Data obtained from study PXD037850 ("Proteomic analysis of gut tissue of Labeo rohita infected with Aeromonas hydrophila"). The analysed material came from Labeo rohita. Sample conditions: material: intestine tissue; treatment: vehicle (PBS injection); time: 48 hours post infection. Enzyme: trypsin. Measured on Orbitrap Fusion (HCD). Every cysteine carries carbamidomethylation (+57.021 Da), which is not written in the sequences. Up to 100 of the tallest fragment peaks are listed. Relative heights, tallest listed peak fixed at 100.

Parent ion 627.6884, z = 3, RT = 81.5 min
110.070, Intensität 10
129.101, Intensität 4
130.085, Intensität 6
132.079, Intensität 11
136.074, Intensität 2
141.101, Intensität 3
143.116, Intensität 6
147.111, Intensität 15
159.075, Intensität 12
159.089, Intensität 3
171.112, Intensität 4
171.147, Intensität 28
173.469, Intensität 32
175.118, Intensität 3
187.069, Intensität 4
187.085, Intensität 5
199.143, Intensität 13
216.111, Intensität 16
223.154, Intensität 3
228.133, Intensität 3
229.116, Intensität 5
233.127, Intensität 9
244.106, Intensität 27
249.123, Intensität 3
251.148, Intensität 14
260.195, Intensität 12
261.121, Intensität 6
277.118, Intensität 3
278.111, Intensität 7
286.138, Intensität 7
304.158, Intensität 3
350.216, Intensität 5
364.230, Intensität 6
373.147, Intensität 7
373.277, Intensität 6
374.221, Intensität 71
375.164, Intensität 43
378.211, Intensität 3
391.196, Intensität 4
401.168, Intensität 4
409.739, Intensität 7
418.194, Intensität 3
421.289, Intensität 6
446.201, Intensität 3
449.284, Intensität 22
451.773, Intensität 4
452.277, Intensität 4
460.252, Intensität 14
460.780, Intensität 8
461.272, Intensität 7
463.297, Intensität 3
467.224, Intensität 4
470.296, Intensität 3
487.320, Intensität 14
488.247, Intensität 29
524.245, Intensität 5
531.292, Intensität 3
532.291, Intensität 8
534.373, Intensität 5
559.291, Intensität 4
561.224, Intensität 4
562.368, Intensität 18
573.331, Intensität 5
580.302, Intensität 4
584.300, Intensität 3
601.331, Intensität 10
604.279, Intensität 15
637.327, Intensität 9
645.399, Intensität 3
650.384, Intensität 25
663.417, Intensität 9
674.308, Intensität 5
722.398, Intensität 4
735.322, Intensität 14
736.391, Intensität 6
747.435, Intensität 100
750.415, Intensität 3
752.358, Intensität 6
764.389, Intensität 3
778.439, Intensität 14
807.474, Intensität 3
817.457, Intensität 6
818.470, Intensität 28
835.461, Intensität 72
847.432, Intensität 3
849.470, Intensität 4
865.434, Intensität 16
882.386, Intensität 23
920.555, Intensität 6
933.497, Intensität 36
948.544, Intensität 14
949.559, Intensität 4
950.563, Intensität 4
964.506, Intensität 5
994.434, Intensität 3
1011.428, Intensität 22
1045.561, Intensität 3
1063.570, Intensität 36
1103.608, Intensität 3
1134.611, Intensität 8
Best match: VVIHLTDGLDAPYNILK
How sure: 0.99
Modified residues: none
Error: +1.4 ppm
Matched intensity: 70%
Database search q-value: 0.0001
Order not fixed by the main ion series: I3-H4
Explained peaks:
110.070 → H immonium
129.101 → y1-H2O
130.085 → y1-NH3
136.074 → Y immonium
143.116 → GL-CO internal
147.111 → y1
159.075 → DA-CO internal
171.112 → GL internal
171.147 → a2
187.069 → DA internal
199.143 → b2
223.154 → IH-CO internal
228.133 → NI internal
229.116 → LD internal
233.127 → PY-CO internal
251.148 → IH internal
260.195 → y2
261.121 → PY internal
278.111 → YN internal
286.138 → DGL internal
350.216 → VIH internal
364.230 → IHL internal
373.277 → y3
374.221 → y6(2+)
375.164 → PYN internal
391.196 → YNI internal
409.739 → y7(2+)
421.289 → a4
446.201 → APYN internal
449.284 → b4
463.297 → VIHL internal
467.224 → HLTD internal
470.296 → y4-NH3
487.320 → y4
488.247 → PYNI internal
532.291 → b10(2+)
534.373 → a5
562.368 → b5
601.331 → PYNIL internal
645.399 → b6-H2O
650.384 → y5
663.417 → b6
747.435 → y6
778.439 → b7
817.457 → b8-H2O
818.470 → y7
835.461 → b8
920.555 → a9
933.497 → y8
948.544 → b9
1045.561 → b10-H2O
1063.570 → b10
1103.608 → y10
1134.611 → b11
Probable second peptide in the scan: GWEFMWNER [z=2] - y1 175.118, b2 244.106, y2 304.158, b3 373.147, y4 604.279, y5 735.322, y6 882.386, y7 1011.428